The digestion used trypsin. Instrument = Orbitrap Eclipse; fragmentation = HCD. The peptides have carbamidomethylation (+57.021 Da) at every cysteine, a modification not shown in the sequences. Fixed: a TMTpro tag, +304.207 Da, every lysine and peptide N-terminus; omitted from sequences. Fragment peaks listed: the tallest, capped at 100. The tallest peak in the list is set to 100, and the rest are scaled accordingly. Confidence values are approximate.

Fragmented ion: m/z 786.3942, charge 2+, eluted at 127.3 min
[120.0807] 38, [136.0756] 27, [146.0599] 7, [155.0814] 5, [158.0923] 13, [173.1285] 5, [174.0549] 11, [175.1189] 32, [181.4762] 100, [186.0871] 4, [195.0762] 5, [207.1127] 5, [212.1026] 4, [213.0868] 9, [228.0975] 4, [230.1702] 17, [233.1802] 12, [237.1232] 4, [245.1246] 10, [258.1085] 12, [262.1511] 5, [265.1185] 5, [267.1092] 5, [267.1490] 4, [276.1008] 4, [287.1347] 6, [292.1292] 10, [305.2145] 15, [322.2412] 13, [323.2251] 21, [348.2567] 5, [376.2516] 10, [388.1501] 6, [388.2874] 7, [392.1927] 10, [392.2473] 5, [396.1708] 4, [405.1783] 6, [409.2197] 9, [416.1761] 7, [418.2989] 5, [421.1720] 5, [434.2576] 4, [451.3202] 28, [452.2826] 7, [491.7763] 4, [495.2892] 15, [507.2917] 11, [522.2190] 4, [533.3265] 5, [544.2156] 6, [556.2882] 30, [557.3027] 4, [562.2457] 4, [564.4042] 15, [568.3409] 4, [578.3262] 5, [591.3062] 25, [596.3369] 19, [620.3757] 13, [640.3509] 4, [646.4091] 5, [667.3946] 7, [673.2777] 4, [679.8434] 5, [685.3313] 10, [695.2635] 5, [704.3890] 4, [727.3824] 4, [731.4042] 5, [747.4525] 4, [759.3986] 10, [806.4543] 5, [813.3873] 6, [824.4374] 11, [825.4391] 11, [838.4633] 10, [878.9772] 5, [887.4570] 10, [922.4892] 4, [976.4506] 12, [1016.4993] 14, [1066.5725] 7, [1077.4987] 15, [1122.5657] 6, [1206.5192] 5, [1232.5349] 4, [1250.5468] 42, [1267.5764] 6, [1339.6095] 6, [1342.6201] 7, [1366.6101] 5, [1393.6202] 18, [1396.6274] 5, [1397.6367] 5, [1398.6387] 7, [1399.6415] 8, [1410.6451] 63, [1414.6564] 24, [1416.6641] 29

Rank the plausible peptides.
  W[Trp->Kynurenin]TYQEFFSR (0.90)

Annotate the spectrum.
120.08 (imm F), 136.08 (imm Y), 158.09 (y1-NH3), 175.12 (y1), 245.12 (y2-NH3), 262.15 (y2), 305.21 (cleaved tag), 392.19 (y3-NH3), 405.18 (int(QEF)), 409.22 (y3), 421.17 (int(YQE)), 495.29 (b1), 522.22 (int(TYQE)), 556.29 (y4), 568.34 (a2), 578.33 (b2-H2O), 596.34 (b2), 685.33 (y5), 731.40 (a3), 759.40 (b3), 813.39 (y6), 887.46 (b4), 976.45 (y7), 1016.50 (b5), 1077.50 (y8)

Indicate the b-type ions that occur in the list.
b1, b2, b3, b4 and b5.

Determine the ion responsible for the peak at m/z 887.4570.
The ion observed at m/z 887.4570 is b4. It represents the first 4 residues (WTYQ), charge 1+.